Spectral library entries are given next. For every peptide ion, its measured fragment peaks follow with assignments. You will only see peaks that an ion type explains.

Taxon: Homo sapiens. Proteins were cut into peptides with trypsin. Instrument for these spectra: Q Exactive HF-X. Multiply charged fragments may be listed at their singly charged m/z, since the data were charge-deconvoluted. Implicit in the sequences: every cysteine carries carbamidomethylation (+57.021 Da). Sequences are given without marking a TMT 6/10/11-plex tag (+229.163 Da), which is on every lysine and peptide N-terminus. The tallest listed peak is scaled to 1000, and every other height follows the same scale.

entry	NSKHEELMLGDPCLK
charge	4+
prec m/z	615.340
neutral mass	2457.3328
mz;abundance;Ion
102.055;68;imm(E)
104.053;64;imm(M)
110.072;320;imm(H)
133.043;65;imm(C(cam))
230.096;109;internal PC-CO
230.171;805;whole tag
258.091;114;internal PC
344.214;44;b1+
376.277;555;y1+
489.361;367;y2+
648.871;204;b7++
649.395;245;y3+
746.445;229;y4+
760.510;53;a3+
788.504;155;b3+
897.569;172;a4+
925.564;338;b4+
1026.613;122;a5+
1054.607;388;b5+
1155.655;249;a6+
1183.650;1000;b6+
1268.740;199;a7+
1296.733;92;b7+
1427.777;99;b8+
1712.908;38;b11+
Conf.: 0.99

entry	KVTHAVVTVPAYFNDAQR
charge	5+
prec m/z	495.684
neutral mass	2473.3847
mz;abundance;Ion
101.071;25;imm(Q)
110.072;56;imm(H)
120.081;515;imm(F)
136.076;669;imm(Y)
141.103;68;internal PA-CO
158.093;30;y1-NH3+
169.098;84;internal PA
175.119;169;y1+
201.124;30;internal VT
230.078;23;internal ND
230.171;132;whole tag
286.152;40;y2-NH3+
303.178;28;y2+
374.216;173;y3+
489.243;84;y4+
586.259;43;y5-NH3+
603.286;188;y5+
733.329;34;y6-NH3+
750.355;95;y6+
787.546;44;b3+
896.610;82;a4+
913.418;23;y7+
924.605;307;b4+
967.648;62;a5+
995.643;676;b5+
1066.716;168;a6+
1094.712;566;b6+
1165.785;52;a7+
1193.780;286;b7+
1276.818;1000;b8-H2O+
1294.828;183;b8+
1375.887;94;b9-H2O+
1393.897;29;b9+
Conf.: 0.99

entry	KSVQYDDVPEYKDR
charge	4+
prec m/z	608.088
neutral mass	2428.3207
mz;abundance;Ion
112.087;60;imm(R-NH3)
136.076;77;imm(Y)
175.120;418;y1+
230.171;435;whole tag
337.735;123;b2++
387.268;80;b3++
745.536;199;a3+
747.428;65;internal PEYK
810.469;101;y4+
901.588;195;b4+
1036.566;250;y6+
1135.635;599;y7+
1294.708;1000;b7+
Conf.: 0.99

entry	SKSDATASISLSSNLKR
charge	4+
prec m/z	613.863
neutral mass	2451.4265
mz;abundance;Ion
175.119;289;y1+
230.171;421;whole tag
876.521;265;b4+
947.560;41;b5+
1048.607;77;b6+
1119.644;77;b7+
1133.688;47;y8+
1188.665;84;b8-H2O+
1206.676;151;b8+
1388.781;51;b10-H2O+
1406.795;58;b10+
1576.927;87;y13+
2452.439;1000;precursor+
Conf.: 0.99

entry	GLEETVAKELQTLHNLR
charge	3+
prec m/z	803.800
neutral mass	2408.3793
mz;abundance;Ion
101.071;115;imm(Q)
102.055;43;imm(E)
110.072;275;imm(H)
175.119;292;y1+
230.171;1000;whole tag
400.279;43;b2+
529.321;43;b3+
539.307;36;y4+
658.363;50;b4+
759.409;38;b5+
1286.776;47;b8+
1415.817;79;b9+
1656.964;70;b11+
2409.397;641;precursor+
Conf.: 0.99

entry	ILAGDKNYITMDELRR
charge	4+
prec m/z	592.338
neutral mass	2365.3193
mz;abundance;Ion
104.053;46;imm(M)
112.087;111;imm(R-NH3)
136.076;562;imm(Y)
175.120;592;y1+
222.656;230;y3++
230.171;633;whole tag
315.260;169;a1+
343.255;278;b1+
427.279;44;y3-NH3+
456.340;244;b2+
527.377;140;b3+
555.338;109;y4-H2O+
556.320;144;y4-NH3+
573.349;631;y4+
584.399;74;b4+
644.356;45;internal GDKN
671.348;86;y5-NH3+
688.376;84;y5+
699.426;269;b5+
802.389;69;y6-NH3+
819.416;78;y6+
903.439;198;y7-NH3+
920.464;158;y7+
1016.525;55;y8-NH3+
1033.549;43;y8+
1056.685;453;b6+
1142.734;201;a7+
1170.728;1000;b7+
1305.797;406;a8+
1333.792;401;b8+
1418.882;51;a9+
1446.877;84;b9+
1547.924;62;b10+
1667.916;111;y11+
1793.994;101;b12+
2024.086;143;y15+
Conf.: 0.99